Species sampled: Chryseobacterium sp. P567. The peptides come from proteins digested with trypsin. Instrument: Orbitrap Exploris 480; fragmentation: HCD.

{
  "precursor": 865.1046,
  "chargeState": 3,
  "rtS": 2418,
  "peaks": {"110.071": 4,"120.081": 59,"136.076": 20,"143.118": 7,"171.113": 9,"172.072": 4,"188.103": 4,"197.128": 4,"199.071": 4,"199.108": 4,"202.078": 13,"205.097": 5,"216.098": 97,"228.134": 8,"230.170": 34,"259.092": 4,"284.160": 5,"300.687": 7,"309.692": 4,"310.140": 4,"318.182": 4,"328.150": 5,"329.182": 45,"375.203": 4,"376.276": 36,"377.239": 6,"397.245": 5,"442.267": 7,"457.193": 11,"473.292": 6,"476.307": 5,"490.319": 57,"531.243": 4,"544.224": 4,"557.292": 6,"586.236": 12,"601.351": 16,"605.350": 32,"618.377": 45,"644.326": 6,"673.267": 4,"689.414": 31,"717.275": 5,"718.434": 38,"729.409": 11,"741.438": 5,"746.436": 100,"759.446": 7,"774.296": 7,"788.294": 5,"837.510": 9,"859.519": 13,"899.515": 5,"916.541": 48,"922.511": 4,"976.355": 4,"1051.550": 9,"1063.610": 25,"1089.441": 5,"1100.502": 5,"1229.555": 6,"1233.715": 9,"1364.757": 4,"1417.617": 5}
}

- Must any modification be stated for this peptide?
  Yes, the peptide bears a TMT 6/10/11-plex tag on K22.

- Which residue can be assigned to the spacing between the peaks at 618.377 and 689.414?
  That is a gap of 71.037, so it matches alanine (A) (residue mass 71.037).

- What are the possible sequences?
  TNIIDSPTEEEMGLFGIGAQNK[+229.1629]
How sure: 0.99

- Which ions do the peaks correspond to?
  - 120.08: imm(F)
- 143.12: GL-CO internal
- 171.11: GL internal
- 188.10: a2
- 199.07: b2-NH3
- 199.11: PT internal
- 205.10: FG internal
- 216.10: b2
- 228.13: NI internal
- 230.17: whole tag
- 259.09: EE internal
- 309.69: y3++
- 310.14: PTE-H2O internal
- 318.18: GLF internal
- 328.15: PTE internal
- 329.18: b3
- 375.20: GLFG internal
- 376.28: y1
- 442.27: b4
- 457.19: PTEE internal
- 473.29: y2-NH3
- 490.32: y2
- 557.29: b5
- 586.24: PTEEE internal
- 601.35: y3-NH3
- 618.38: y3
- 644.33: b6
- 689.41: y4
- 717.28: PTEEEM internal
- 729.41: y5-NH3
- 746.44: y5
- 859.52: y6
- 899.52: y7-NH3
- 916.54: y7
- 1063.61: y8
- 1100.50: b10
- 1229.56: b11
- 1233.72: y10
- 1364.76: y11
- 1417.62: b13